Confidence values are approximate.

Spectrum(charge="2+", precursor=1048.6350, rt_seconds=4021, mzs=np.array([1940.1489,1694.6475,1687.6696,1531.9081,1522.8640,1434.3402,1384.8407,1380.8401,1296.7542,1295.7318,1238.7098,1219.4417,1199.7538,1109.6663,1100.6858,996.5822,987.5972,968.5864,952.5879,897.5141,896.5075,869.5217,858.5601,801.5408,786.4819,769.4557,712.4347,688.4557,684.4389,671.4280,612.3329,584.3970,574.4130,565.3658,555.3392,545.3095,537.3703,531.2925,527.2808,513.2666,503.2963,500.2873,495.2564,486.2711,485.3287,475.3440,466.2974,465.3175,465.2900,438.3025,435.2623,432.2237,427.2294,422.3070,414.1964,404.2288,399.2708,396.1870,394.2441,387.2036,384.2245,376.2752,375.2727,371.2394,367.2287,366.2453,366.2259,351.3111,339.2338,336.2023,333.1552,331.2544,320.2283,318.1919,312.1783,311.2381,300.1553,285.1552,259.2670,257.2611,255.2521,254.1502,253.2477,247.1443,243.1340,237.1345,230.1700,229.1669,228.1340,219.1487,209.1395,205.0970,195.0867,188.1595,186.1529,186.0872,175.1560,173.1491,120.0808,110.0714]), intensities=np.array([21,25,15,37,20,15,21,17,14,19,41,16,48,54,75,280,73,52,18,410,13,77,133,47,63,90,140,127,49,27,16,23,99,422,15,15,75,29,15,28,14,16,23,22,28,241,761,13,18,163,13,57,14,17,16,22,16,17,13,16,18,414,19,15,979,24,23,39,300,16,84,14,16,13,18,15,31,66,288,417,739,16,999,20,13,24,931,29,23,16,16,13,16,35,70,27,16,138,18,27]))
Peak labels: 110.0714 imm H | 120.0808 imm F | 186.0872 int GQ | 205.0970 int FG | 219.1487 int VF-CO | 228.1340 int QV | 230.1700 cleaved tag | 243.1340 int IE | 247.1443 int VF | 285.1552 int GQV | 300.1553 int IEG | 333.1552 int FGQ | 339.2338 a1 | 367.2287 b1 | 376.2752 y1 | 384.2245 int GLNV | 414.1964 int EGLN | 432.2237 int VFGQ | 438.3025 a2 | 466.2974 b2 | 475.3440 y2 | 537.3703 a3 | 555.3392 b8²⁺ | 565.3658 b3 | 574.4130 y3 | 671.4280 y4-NH3 | 684.4389 a4 | 688.4557 y4 | 712.4347 b4 | 769.4557 b5 | 801.5408 y5 | 858.5601 y6 | 869.5217 a6 | 897.5141 b6 | 968.5864 a7 | 987.5972 y7 | 996.5822 b7 | 1100.6858 y8 | 1109.6663 b8 | 1199.7538 y9 | 1238.7098 b9 | 1295.7318 b10 | 1384.8407 y11 | 1522.8640 b12 | 1531.9081 y12
Best candidate: [TMT6plex]-HVVFGQVIEGLNVVK[TMT6plex]
Confidence in the match: almost certain, 99%
Other possibilities: none in contention
Formula: C92[13C]8H164N22[15N]2O24
Mass error: -0.2 ppm
Share of listed intensity explained: 65%
Cleavages seen: 14 of 14

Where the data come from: Sample origin: Lathyrus oleraceus subsp. oleraceus. The protein sample was treated with trypsin for digestion. What were the spectra measured on? Q Exactive.